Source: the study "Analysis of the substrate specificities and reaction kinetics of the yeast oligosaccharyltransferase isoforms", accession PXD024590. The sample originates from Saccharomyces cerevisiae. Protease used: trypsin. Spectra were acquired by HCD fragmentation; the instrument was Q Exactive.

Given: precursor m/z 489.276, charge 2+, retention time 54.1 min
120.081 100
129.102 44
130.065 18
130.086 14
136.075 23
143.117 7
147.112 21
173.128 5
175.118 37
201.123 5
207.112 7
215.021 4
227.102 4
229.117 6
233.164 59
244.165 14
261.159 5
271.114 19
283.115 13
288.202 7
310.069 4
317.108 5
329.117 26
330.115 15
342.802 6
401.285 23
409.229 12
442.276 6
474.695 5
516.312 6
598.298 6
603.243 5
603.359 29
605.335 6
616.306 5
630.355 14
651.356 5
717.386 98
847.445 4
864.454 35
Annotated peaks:
m/z 120.08: immonium F
m/z 175.12: y1+
m/z 201.12: internal DI-CO
m/z 229.12: internal DI
m/z 233.16: a2+
m/z 261.16: b2+
m/z 288.20: y2+
m/z 317.11: internal SND
m/z 401.29: y3+
m/z 516.31: y4+
m/z 630.36: y5+
m/z 717.39: y6+
m/z 864.45: y7+
Putative IDs:
1. LFSNDIIR (high)
Mods: none
Formula: C44H72N12O13
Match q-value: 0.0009
Organism: Saccharomyces cerevisiae
Measured neutral mass: 976.537 Da
Residues the ladder does not order: none